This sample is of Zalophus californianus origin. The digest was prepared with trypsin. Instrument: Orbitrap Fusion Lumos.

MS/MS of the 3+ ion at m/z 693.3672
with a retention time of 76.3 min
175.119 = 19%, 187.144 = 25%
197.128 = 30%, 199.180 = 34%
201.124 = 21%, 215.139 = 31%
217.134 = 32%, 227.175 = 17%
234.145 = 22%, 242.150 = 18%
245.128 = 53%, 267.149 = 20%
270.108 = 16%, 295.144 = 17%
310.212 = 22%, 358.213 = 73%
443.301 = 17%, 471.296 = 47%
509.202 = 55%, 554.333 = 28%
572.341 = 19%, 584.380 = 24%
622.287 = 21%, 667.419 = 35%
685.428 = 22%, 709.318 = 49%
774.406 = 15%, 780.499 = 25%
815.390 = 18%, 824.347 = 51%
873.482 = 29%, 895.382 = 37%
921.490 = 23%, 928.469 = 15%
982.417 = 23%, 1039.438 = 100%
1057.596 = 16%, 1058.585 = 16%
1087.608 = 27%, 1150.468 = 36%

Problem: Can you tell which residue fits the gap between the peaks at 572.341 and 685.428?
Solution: The residue mass of leucine or isoleucine (L/I) is 113.084, which matches the gap of 113.087.

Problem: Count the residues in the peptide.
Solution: Residue count: 19.

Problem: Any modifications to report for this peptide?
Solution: Yes, record carbamidomethylation on C16.

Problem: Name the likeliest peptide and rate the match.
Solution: {"LTLPFLLLQGSADSLC[Carbamidomethyl]DSK": 0.99}

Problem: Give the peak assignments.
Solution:
y10	1039.44
internal LPF	358.21
y4	509.20
internal PF	245.13
y7	824.35
y6	709.32
internal LPFL	471.30
y8	895.38
y11-NH3	1150.47
b6-H2O	667.42
internal LL-CO	199.18
internal PF-CO	217.13
b2	215.14
b2-H2O	197.13
b5-H2O	554.33
a2	187.14
b7-H2O	780.50
internal PFLLL	584.38
y9	982.42
y2	234.15
b3-H2O	310.21
b6	685.43
internal SL	201.12
y5	622.29
b5	572.34
internal LQ	242.15
internal LL	227.18